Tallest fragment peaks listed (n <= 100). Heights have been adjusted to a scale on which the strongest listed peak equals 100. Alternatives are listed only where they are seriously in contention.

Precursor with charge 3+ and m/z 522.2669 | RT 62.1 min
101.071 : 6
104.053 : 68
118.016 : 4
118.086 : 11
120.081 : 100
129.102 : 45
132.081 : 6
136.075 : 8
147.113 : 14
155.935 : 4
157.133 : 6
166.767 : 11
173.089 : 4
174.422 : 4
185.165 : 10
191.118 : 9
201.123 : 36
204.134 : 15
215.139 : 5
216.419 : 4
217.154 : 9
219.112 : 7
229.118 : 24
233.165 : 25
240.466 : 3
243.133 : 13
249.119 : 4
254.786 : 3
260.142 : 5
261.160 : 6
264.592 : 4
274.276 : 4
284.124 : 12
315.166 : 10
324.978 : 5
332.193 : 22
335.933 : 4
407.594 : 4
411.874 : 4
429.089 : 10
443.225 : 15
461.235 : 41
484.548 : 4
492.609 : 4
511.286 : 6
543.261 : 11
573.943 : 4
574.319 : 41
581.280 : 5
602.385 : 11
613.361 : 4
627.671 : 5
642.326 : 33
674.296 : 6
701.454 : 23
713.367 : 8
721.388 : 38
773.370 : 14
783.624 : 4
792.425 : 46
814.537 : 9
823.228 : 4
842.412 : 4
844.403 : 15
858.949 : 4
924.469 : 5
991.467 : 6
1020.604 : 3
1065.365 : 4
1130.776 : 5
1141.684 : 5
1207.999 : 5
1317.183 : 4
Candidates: {"MKGPEVMAFIEQGK": "99%"}
Monoisotopic mass: 1563.7789 Da
Intensity explained: 72%
Protein: Tyrosine-protein kinase ZAP-70 (ZAP70, P43403)
Position in protein: 543-556
Taxon: Homo sapiens
Neutral mass: 1563.779 Da
Peak identities: 101.071 immonium Q, 104.053 immonium M, 120.081 immonium F, 129.102 y1-H2O, 147.113 y1, 191.118 int. AF-CO, 201.123 int. EV-CO, 204.134 y2, 215.139 int. IE-CO, 219.112 int. AF, 229.118 int. EV, 233.165 int. FI-CO, 243.133 int. IE, 260.142 b2, 261.160 int. FI, 284.124 int. GPE, 315.166 y3-NH3, 332.193 y3, 443.225 y4-H2O, 461.235 y4, 543.261 b5, 574.319 y5, 642.326 b6, 721.388 y6, 773.370 b7, 792.425 y7, 844.403 b8, 991.467 b9

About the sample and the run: Biological source: Homo sapiens. The sample: clinical group: histologically normal; time: adult; material: CD8+ T cells; extract: basic reversed-phase peptide fractionation; method: basic reversed-phase fractionation, LTQ Orbitrap Velos; fraction: 13. enzyme=trypsin. The data were collected using HCD fragmentation.